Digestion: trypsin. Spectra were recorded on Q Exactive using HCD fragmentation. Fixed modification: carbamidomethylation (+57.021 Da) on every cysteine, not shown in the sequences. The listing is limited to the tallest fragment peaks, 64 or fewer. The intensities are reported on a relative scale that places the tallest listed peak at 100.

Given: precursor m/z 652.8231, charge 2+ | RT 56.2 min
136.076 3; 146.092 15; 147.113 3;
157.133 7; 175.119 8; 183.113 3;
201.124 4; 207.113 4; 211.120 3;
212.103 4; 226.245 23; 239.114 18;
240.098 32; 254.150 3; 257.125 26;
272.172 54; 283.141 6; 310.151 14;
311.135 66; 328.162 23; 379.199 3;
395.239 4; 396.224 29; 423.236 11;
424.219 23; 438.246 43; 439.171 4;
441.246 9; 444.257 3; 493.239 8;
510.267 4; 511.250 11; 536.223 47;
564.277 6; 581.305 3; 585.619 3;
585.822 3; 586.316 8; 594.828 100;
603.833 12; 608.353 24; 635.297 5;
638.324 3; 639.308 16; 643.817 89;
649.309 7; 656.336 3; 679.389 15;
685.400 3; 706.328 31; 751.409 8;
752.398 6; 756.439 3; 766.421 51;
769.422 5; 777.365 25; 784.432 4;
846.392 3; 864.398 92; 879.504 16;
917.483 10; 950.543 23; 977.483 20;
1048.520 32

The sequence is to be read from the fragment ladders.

The neutral mass of the precursor (m/z 652.8231, 2+) is 1303.632 Da.

With water plus a proton (19.018) as the starting point, the y ladder from the C-terminus reads:
y1 175.119: +156.101 = R
y2 272.172: +97.053 = P
y3 439.171: +166.999 = S(+79.97)
y4 536.223: +97.052 = P
y5 649.309: +113.086 = L/I
y6 706.328: +57.019 = G
y7 777.365: +71.037 = A
y8 864.398: +87.033 = S
y9 977.483: +113.085 = L/I
y10 1048.520: +71.037 = A
Whole peptide (MH+) minus the last y ion: 256.12 = possibly Q + Q

b ions: N-terminus first, starting mass one proton (1.007):
b2 257.125: +256.118 = possibly Q + Q
b3 328.162: +71.037 = A
b4 441.246: +113.084 = L/I
b(n) 656.336: +215.090 = a mass that would fit N + T, or Q + S
b(n) 769.422: +113.086 = L/I

Partial sequence: <256.118>ALSAGLPS[Phospho]PR. Read L as L or I.

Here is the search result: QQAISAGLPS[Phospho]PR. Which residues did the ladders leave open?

QQ weighs 256.117, for the gap of 256.118.
Whole peptide: calculated 1303.629 Da, measured 1303.632.

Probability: 99%
Labelled peaks:
175.119	y1
272.172	y2
439.171	y3
536.223	y4
649.309	y5
706.328	y6
777.365	y7
864.398	y8
977.483	y9
1048.520	y10
257.125	b2
328.162	b3
441.246	b4
656.336	b7
769.422	b8
438.246	y4-H3PO4
608.353	y6-H3PO4
679.389	y7-H3PO4
766.421	y8-H3PO4
846.392	y8-H2O
879.504	y9-H3PO4
950.543	y10-H3PO4
239.114	b2-H2O
240.098	b2-NH3
310.151	b3-H2O
311.135	b3-NH3
423.236	b4-H2O
424.219	b4-NH3
510.267	b5-H2O
511.250	b5-NH3
581.305	b6-H2O
638.324	b7-H2O
639.308	b7-NH3
751.409	b8-H2O
752.398	b8-NH3
603.833	p-H3PO4²⁺
643.817	p-H2O²⁺
183.113	IS-H2O internal
201.124	IS internal